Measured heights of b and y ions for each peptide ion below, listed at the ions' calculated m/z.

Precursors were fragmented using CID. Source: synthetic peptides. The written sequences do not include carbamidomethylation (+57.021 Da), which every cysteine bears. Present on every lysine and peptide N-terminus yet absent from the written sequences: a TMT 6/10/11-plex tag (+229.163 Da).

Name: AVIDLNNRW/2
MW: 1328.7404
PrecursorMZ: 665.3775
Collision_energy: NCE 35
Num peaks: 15
301.207 12 b_1
361.198 1 y_2
400.276 14 b_2
475.241 2 y_3
513.360 12 b_3
563.333 28 b_8++
589.284 3 y_4
628.387 100 b_4
702.368 91 y_5
741.471 8 b_5
817.395 8 y_6
855.514 7 b_6
930.479 11 y_7
969.557 3 b_7
1029.548 12 y_8

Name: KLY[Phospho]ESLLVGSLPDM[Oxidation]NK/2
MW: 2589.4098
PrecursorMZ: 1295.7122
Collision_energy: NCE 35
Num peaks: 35
376.276 6 y_1
490.319 6 y_2
587.428 17 b_1
637.354 29 y_3
700.512 10 b_2
742.930 1 b_8++
752.381 2 y_4
771.441 1 b_9++
814.957 3 b_10++
849.434 59 y_5
871.499 1 b_11++
920.025 2 b_12++
943.542 6 b_3
962.518 13 y_6
977.539 7 b_13++
1049.550 14 y_7
1051.057 4 b_14++
1072.584 20 b_4
1106.571 78 y_8
1108.078 29 b_15++
1159.616 7 b_5
1205.640 40 y_9
1272.701 14 b_6
1318.724 13 y_10
1385.785 43 b_7
1431.808 4 y_11
1484.853 100 b_8
1518.840 11 y_12
1541.875 14 b_9
1628.906 5 b_10
1647.882 2 y_13
1741.991 15 b_11
1839.043 1 b_12
1890.912 3 y_14
1954.070 37 b_13

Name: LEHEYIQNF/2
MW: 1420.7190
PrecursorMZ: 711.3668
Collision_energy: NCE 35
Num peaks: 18
280.129 7 y_2
343.254 2 b_1
369.703 16 b_4++
408.188 12 y_3
451.234 60 b_5++
472.297 8 b_2
507.777 48 b_6++
521.272 5 y_4
571.806 100 b_7++
609.356 18 b_3
628.827 71 b_8++
684.335 5 y_5
738.398 29 b_4
813.378 2 y_6
901.462 44 b_5
950.437 3 y_7
1014.546 90 b_6
1142.604 24 b_7

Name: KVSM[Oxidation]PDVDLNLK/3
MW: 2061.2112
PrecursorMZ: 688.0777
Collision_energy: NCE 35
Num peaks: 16
376.276 27 y_1
387.268 27 b_3++
460.786 27 b_4++
489.360 27 y_2
566.825 100 b_6++
603.403 45 y_3
616.360 18 b_7++
673.873 45 b_8++
716.487 64 y_4
730.415 27 b_9++
787.437 18 b_10++
831.514 36 y_5
843.979 27 b_11++
920.564 27 b_4
930.582 45 y_6
1142.662 18 y_8

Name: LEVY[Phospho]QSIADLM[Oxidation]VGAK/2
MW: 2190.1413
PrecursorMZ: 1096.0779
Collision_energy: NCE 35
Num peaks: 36
343.254 17 b_1
376.276 82 y_1
447.313 14 y_2
472.297 44 b_2
489.778 33 y_7++
504.334 43 y_3
525.297 4 y_8++
571.365 36 b_3
581.839 2 y_9++
603.403 40 y_4
625.355 4 y_10++
689.384 12 y_11++
750.438 22 y_5
810.899 16 y_12++
814.395 29 b_4
860.433 19 y_13++
863.522 48 y_6
924.954 20 y_14++
942.453 28 b_5
978.549 27 y_7
1029.486 97 b_6
1049.586 100 y_8
1142.570 31 b_7
1162.670 22 y_9
1213.607 47 b_8
1249.702 28 y_10
1328.634 82 b_9
1377.761 15 y_11
1441.718 31 b_10
1588.753 33 b_11
1620.791 12 y_12
1687.822 19 b_12
1719.859 36 y_13
1744.843 6 b_13
1815.880 18 b_14
1848.902 6 y_14